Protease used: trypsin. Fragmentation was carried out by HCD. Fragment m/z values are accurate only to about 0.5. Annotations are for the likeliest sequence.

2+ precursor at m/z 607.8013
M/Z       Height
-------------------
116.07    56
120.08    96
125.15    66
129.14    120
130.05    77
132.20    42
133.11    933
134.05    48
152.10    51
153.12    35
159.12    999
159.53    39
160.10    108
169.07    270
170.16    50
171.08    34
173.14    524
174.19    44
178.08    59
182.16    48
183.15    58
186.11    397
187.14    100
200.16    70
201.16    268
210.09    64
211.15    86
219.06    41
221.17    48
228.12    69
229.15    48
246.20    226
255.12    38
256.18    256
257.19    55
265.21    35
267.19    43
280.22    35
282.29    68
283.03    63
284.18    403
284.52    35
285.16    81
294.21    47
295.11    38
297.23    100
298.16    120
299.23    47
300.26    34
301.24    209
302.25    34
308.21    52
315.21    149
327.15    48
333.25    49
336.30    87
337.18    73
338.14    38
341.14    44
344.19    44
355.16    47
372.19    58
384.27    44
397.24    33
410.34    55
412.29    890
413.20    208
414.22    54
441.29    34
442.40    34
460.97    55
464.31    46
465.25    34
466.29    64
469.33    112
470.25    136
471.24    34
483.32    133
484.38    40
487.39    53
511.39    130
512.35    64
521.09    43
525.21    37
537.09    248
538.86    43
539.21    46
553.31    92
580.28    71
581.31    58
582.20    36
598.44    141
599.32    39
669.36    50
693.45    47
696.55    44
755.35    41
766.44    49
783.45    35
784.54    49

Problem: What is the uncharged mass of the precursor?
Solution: Computed: 1213.588 Da. Method: (m/z − 1.00728) × 2.

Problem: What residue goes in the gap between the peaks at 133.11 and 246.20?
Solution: Between the peaks lies a gap of 113.09, matching leucine or isoleucine (L/I), for which the residue mass is 113.08.

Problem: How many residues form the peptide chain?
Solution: A total of 10 residues.

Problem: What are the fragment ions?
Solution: 133.11 -> y1+ +N | 246.20 -> y2+ +I | 333.25 -> y3+ +S | 186.11 -> b2+ +GQ | 372.19 -> b3+ +W | 469.33 -> b4+ +P | 783.45 -> b6+ +WQ | 315.21 -> y3-H2O+ | 169.07 -> b2-NH3+ | 355.16 -> b3-NH3+ | 344.19 -> a3+ | 441.29 -> a4+ | 159.12 -> W immonium

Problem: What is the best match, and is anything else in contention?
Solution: GQWPWQVSIN
Estimated confidence: confident